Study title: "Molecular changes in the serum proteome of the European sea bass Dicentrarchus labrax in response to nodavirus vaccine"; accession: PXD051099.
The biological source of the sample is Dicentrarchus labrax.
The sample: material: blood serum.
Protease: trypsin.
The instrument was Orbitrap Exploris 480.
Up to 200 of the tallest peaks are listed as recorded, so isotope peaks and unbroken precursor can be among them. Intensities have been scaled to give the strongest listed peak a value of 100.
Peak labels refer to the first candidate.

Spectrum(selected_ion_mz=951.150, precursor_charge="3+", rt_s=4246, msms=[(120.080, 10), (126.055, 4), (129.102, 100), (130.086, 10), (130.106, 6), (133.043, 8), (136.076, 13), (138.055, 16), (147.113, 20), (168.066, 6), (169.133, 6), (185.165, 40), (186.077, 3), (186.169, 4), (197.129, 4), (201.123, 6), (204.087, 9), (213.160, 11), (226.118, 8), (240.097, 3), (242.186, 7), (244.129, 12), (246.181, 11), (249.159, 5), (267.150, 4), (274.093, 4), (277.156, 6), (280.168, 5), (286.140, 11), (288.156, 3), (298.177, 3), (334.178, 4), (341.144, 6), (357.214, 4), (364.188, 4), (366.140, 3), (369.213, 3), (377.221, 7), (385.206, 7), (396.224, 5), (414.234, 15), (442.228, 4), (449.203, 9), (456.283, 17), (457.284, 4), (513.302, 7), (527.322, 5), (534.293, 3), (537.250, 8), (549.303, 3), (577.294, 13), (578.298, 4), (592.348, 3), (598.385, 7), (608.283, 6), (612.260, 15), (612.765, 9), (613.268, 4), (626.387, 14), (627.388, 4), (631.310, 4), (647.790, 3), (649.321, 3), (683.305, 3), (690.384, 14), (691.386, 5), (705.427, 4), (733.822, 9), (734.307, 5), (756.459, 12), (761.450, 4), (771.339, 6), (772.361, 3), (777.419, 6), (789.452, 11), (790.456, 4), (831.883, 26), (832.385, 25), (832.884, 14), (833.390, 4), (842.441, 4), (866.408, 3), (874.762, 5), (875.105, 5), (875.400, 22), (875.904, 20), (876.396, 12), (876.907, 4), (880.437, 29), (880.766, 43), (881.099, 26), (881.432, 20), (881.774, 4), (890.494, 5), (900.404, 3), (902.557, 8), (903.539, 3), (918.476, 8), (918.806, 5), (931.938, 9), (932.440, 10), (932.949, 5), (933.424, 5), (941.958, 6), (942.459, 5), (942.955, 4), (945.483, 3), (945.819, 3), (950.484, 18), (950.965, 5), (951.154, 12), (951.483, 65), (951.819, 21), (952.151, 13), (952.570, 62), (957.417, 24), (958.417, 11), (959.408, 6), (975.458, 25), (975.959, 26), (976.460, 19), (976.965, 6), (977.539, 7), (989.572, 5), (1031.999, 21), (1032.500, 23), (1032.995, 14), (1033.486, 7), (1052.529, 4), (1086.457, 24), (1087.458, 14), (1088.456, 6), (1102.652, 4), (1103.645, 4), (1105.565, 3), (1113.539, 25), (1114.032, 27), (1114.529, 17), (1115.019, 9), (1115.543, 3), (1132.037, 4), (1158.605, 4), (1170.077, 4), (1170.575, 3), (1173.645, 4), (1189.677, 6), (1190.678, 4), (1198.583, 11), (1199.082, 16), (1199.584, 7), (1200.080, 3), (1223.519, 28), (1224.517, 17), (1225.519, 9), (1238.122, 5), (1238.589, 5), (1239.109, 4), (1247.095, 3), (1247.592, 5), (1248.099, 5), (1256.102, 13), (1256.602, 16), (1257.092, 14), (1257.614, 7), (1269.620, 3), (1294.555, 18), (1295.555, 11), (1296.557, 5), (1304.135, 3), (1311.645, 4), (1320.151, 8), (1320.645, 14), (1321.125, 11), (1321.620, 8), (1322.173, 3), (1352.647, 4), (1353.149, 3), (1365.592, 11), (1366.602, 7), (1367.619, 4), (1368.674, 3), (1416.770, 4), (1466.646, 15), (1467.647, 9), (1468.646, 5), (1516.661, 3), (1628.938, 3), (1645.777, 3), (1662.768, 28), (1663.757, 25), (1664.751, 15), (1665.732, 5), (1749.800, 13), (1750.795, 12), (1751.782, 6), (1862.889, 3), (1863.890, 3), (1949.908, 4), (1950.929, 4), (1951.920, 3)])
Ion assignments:
- 147.113: y1 +K
- 246.181: y2 +V
- 377.221: y3 +M
- 537.250: y4 +C[Carbamidomethyl]
- 608.283: y5 +A
- 900.404: y7 +EY
- 957.417: y8 +G
- 1086.457: y9 +E
- 1223.519: y10 +H
- 612.260: y10++
- 1294.555: y11 +A
- 1365.592: y12 +A
- 683.305: y12++
- 1466.646: y13 +T
- 733.822: y13++
- 1662.768: y15 +PV
- 831.883: y15++
- 1749.800: y16 +S
- 875.400: y16++
- 1862.889: y17 +L
- 931.938: y17++
- 1949.908: y18 +S
- 975.458: y18++
- 1031.999: y19++ +L
- 1113.539: y20++ +Y
- 1170.077: y21++ +L
- 1198.583: y22++ +G
- 1256.102: y23++ +D
- 1320.151: y24++ +K
- 880.437: y24+++
- 213.160: b2 +VI
- 456.283: b4 +KD
- 513.302: b5 +G
- 626.387: b6 +L
- 789.452: b7 +Y
- 989.572: b9 +LS
- 1102.652: b10 +L
- 1189.677: b11 +S
- 1628.938: b16
- 1238.122: b23++
- 129.102: y1-H2O
- 130.086: y1-NH3
- 1247.095: y23-H2O++
- 1247.592: y23-NH3++
- 1311.645: y24-NH3++
- 185.165: a2
- 761.450: a7
- 945.483: parent-NH3+++
- 951.154: parent+++
- 169.133: internal-PV-CO
- 197.129: internal-PV
- 201.123: internal-LS
- 242.186: internal-IK
- 244.129: internal-KD
- 249.159: internal-LY-CO
- 277.156: internal-LY
- 280.168: internal-LSP-H2O
- 286.140: internal-DGL
- 288.156: internal-SLS
- 298.177: internal-LSP
- 334.178: internal-GLY
- 357.214: internal-IKD
- 364.188: internal-YLS
- 369.213: internal-PVTA
- 385.206: internal-SLSP
- 414.234: internal-IKDG
- 449.203: internal-DGLY
- 133.043: C(cam) immonium
- 136.076: Y immonium
- 130.106: y1-H2O iso1
- 186.169: a2 iso1
- 457.284: b4 iso1
- 612.765: y10++ iso1
- 613.268: y10++ iso2
- 627.388: b6 iso1
- 790.456: b7 iso1
- 832.385: y15++ iso1
- 832.884: y15++ iso2
- 833.390: y15++ iso3
- 875.904: y16++ iso1
- 880.766: y24+++ iso1
- 881.099: y24+++ iso2
- 881.432: y24+++ iso3
- 932.440: y17++ iso1
- 932.949: y17++ iso2
- 945.819: parent-NH3+++ iso1
- 958.417: y8 iso1
- 975.959: y18++ iso1
- 976.460: y18++ iso2
- 976.965: y18++ iso3
- 1032.500: y19++ iso1
- 1032.995: y19++ iso2
- 1087.458: y9 iso1
- 1088.456: y9 iso2
- 1114.032: y20++ iso1
- 1114.529: y20++ iso2
- 1170.575: y21++ iso1
- 1190.678: b11 iso1
- 1199.082: y22++ iso1
- 1199.584: y22++ iso2
- 1200.080: y22++ iso3
- 1224.517: y10 iso1
- 1225.519: y10 iso2
- 1248.099: y23-NH3++ iso1
- 1256.602: y23++ iso1
- 1295.555: y11 iso1
- 1296.557: y11 iso2
- 1320.645: y24++ iso1
- 1366.602: y12 iso1
- 1467.647: y13 iso1
- 1468.646: y13 iso2
- 1750.795: y16 iso1
- 1863.890: y17 iso1
Candidate: VIKDGLYLSLSPVTAAHEGEYAC[Carbamidomethyl]MVK
Confidence: 99%
Could also be: -
Formula: C127H203N31O39S2 | Calculated monoisotopic mass: 2850.4296 Da | Intensity explained: 67% | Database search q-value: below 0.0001 | From protein: Serpin peptidase inhibitor, clade G (C1 inhibitor), member 1 (serping1, A0A8C4IUI1) | Stretches of unproven order: V1-I2, P12-V13, E20-Y21